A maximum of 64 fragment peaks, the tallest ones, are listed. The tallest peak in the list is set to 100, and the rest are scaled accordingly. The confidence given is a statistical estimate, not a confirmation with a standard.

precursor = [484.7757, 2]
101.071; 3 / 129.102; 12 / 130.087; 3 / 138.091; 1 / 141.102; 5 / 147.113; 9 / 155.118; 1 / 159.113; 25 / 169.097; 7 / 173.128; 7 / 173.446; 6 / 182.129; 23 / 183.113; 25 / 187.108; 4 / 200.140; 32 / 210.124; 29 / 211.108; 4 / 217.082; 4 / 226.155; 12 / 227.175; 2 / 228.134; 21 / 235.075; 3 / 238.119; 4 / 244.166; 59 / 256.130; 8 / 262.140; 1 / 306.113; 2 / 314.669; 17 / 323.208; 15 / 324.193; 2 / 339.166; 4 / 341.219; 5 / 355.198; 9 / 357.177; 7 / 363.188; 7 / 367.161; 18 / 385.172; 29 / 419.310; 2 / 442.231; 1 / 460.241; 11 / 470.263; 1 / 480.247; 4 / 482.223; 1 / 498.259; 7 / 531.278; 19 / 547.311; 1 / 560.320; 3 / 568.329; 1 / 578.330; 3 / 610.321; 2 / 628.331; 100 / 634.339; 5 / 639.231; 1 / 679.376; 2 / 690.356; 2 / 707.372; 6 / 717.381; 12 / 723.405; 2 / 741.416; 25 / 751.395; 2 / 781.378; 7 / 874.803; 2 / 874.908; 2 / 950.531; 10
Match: QVIPASEPK
Match probability: 99%
Modifications: none | Elemental formula: C43H73N11O14 | Theoretical neutral mass: 967.5338 Da | Bond coverage: 6 of 8 | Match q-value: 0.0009 | Taxon: Homo sapiens | Measured neutral mass: 967.537 Da | Residues whose order the peaks leave open: Q1-V2, S6-E7
Ion assignments: 147.113 y(1); 244.166 y(2); 460.241 y(4); 531.278 y(5); 628.331 y(6); 314.669 y(6) 2+; 741.416 y(7); 228.134 b(2); 341.219 b(3); 129.102 y(1)-H2O; 130.087 y(1)-NH3; 226.155 y(2)-H2O; 355.198 y(3)-H2O; 442.231 y(4)-H2O; 610.321 y(6)-H2O; 723.405 y(7)-H2O; 210.124 b(2)-H2O; 211.108 b(2)-NH3; 323.208 b(3)-H2O; 324.193 b(3)-NH3; 578.330 b(6)-H2O; 707.372 b(7)-H2O; 101.071 a(1); 200.140 a(2); 141.102 internal-PA-CO; 169.097 internal-PA; 217.082 internal-SE; 238.119 internal-PAS-H2O; 256.130 internal-PAS; 385.172 internal-PASE; 482.223 internal-PASEP
Likely interfering peptide: SVM[Oxidation]SALTDK/2 at m/z 484.24, with 187.108 b(2); 262.140 y(2); 363.188 y(3); 547.311 y(5); 634.339 y(6); 781.378 y(7)

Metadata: Source species: Homo sapiens. The peptides were not produced by a protease digestion step. MS/MS acquired on Orbitrap Fusion.